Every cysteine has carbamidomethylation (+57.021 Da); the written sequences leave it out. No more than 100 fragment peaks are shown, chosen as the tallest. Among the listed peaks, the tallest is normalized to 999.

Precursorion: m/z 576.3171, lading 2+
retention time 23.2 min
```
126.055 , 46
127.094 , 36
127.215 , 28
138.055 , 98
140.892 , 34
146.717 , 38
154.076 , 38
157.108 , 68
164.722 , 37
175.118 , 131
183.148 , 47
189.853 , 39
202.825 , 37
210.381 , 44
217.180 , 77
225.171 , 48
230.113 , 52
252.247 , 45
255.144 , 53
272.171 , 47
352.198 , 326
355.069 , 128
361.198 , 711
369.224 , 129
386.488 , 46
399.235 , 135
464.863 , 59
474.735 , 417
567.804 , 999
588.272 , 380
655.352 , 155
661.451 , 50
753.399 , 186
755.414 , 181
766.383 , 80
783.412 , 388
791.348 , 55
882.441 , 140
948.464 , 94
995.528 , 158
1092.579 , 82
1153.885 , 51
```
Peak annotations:
- y1 +R, 175.118
- y2 +P, 272.171
- y3 +P, 369.224
- y7, 753.399
- y8 +E, 882.441
- y9 +L, 995.528
- b3 +RLE, 399.235
- b6 +GAQ, 655.352
- b7 +Q, 783.412
- y1-H2O, 157.108
- y2-NH3, 255.144
- y3-NH3, 352.198
- b7-NH3, 766.383
- a7, 755.414
- parent-NH3^2+, 567.804
Possible sequences:
#1 RLEGAQQPPR 99%
PTMs: none
Elemental formula: C48H82N18O15
Monoisotopic mass: 1150.6207 Da
Precursor mass error: -0.9 ppm
Share of listed intensity explained: 53%
Backbone bonds with an ion: 7 of 9

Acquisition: Cleavage enzyme: trypsin. Instrument used: Orbitrap Fusion.